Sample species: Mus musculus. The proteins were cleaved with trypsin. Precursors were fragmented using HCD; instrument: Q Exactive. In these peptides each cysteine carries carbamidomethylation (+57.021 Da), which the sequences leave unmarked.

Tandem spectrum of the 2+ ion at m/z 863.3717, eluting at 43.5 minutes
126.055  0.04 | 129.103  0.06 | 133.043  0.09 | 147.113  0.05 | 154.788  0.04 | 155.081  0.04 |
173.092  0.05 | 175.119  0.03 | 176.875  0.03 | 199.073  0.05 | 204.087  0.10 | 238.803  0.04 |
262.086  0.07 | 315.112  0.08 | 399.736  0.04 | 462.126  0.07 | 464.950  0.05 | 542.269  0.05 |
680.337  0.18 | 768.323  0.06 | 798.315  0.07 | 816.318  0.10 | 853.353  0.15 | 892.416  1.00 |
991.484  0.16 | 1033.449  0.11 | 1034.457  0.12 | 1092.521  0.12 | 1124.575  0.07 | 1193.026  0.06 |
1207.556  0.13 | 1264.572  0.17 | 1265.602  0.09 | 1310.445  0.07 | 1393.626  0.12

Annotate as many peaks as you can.
y1 +R 175.119, y5 680.337, y7 +PD 892.416, y8 +V 991.484, y9 +T 1092.521, y10 +D 1207.556, y11 +G 1264.572, y12 +E 1393.626, b2 +AT 173.092, y13-18^2 768.323, b2-18 155.081, b3-18 315.112, b8-18 816.318, internal-TC 262.086, internal-CEGD 462.126, C(cam) immonium 133.043

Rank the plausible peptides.
ATCEGDTVPDFQETR
Confidence: 0.99
Also possible: none in contention

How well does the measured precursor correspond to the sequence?
Since the calculated m/z is 863.3729, the error works out to -1.4 ppm.

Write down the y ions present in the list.
y1, y5, y7, y8, y9, y10, y11 and y12.